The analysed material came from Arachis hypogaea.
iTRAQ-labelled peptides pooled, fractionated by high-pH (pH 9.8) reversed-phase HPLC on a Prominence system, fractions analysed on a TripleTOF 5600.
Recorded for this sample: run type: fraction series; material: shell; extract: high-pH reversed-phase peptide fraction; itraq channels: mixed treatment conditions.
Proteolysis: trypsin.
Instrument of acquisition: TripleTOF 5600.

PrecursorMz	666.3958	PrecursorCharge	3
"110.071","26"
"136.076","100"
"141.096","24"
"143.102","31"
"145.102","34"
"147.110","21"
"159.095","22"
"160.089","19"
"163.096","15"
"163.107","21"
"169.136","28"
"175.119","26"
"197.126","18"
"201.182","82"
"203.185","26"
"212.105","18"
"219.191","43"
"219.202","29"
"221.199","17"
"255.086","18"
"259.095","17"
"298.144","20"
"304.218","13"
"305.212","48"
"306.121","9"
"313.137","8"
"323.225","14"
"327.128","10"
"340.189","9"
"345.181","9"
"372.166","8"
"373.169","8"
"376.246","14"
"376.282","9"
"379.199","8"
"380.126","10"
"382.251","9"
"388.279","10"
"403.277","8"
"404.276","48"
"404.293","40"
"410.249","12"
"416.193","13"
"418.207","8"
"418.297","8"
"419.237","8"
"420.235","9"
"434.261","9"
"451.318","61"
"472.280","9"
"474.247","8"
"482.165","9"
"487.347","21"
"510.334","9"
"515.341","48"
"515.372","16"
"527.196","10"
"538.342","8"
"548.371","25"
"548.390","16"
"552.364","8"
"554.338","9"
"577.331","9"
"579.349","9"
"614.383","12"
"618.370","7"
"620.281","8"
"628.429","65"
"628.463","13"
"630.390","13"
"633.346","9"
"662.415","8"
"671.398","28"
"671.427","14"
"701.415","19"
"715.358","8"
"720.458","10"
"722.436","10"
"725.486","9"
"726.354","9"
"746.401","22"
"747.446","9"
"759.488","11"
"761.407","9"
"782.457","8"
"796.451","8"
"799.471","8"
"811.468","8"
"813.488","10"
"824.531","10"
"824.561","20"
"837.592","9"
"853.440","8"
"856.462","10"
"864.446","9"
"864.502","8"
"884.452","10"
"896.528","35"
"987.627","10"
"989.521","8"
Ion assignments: y1 +K(itraq8) = 451.318, y2 +Y = 614.383, y3 +G = 671.398, y4 +Q = 799.471, y5 +P = 896.528, b2 +(itraq8)-PI = 515.341, b3 +L = 628.429, b4 +P = 725.486, b5 +V = 824.561, b6 +Y = 987.627, a2 = 487.347, Imm-Y = 136.076, cleaved tag = 305.212
Leading candidate: (itraq8)-PILPVYNPQGYK(itraq8) (99%)
Modifications: an iTRAQ 8-plex tag on the N-terminus and an iTRAQ 8-plex tag on K12; Molecular formula: C81[13C]14H149N21[15N]2O23; Error: +2.4 ppm; Cleavages seen: 10 of 11; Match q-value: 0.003; Stretches of unproven order: P1-I2